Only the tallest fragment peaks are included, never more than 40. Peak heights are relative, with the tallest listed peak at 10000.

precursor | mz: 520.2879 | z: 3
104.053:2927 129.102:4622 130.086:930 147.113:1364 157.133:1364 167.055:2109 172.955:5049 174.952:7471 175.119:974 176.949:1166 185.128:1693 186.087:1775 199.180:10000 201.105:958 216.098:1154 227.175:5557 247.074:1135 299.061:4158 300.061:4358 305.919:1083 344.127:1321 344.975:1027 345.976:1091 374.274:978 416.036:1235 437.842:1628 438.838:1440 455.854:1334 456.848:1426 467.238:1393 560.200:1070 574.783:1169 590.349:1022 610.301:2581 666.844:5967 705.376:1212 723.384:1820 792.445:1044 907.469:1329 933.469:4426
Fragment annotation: 147.11 (y1+), 374.27 (y3+), 590.35 (y5+), 705.38 (y6+), 933.47 (y8+), 467.24 (y8++), 574.78 (y10++), 610.30 (y11++), 666.84 (y12++), 723.38 (y13++), 227.18 (b2+), 129.10 (y1-H2O+), 130.09 (y1-NH3+), 199.18 (a2+), 157.13 (internal IA-CO), 185.13 (internal IA), 186.09 (internal AN), 216.10 (internal NT), 247.07 (internal MD), 344.13 (internal PMD), 560.20 (internal PMDTD), 104.05 (immonium M)
Top candidate: ILIANTPMDTDKVK, probability 99%
PTMs: none
Elemental formula: C68H119N17O22S
Precursor error: -1.1 ppm
Intensity explained: 59%
Bonds covered: 9 of 13
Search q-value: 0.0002
Organism: Brugia malayi
Observed mass: 1557.842 Da
Residues whose order the peaks leave open: N5-T6, P7-M8, T10-D11, K12-V13

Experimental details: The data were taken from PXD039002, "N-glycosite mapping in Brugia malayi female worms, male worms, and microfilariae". In terms of species, the sample is from Brugia malayi. The proteins were cleaved with trypsin. Note that the instrument was Q Exactive.